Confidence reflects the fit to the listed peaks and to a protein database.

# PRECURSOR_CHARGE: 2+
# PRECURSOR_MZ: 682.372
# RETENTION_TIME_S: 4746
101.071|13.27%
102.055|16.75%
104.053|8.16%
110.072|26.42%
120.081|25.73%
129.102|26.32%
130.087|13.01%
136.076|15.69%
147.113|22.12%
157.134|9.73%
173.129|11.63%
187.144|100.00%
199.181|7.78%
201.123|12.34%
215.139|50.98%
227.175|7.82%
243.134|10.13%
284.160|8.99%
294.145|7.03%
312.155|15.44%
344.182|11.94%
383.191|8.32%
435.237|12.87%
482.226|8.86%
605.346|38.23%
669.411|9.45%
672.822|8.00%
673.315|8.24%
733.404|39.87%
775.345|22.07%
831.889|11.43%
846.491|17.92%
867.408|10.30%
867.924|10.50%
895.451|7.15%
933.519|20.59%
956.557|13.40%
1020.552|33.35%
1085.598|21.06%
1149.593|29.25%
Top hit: TLESSIQGLRIM(+15.99)
Confidence: 0.90
Modified residues: oxidation on M12
Elemental formula: C57H102N16O20S
Calculated mass: 1362.7177 Da
Intensity explained: 61%
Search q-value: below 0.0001
Source protein: Actin-related protein 2/3 complex subunit 1A (Arpc1a, Q9R0Q6)
Protein's organism: Mus musculus
Annotated peaks:
435.237 → y3
605.346 → y5
733.404 → y6
846.491 → y7
933.519 → y8
1020.552 → y9
1149.593 → y10
215.139 → b2
344.182 → b3
1085.598 → b10
956.557 → y9-64
187.144 → a2
173.129 → internal SI-28
201.123 → internal SI
243.134 → internal LE
101.071 → Q immonium
102.055 → E immonium
104.053 → M immonium

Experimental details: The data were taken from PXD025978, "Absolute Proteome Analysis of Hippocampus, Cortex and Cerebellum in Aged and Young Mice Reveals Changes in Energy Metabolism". The specimen is from Mus musculus. Conditions of this sample: strain: C57BL/10J; extract: SDS lysate, MED FASP LysC and trypsin digest. Enzyme used for proteolysis: trypsin. Run on Q Exactive HF, fragmented with HCD.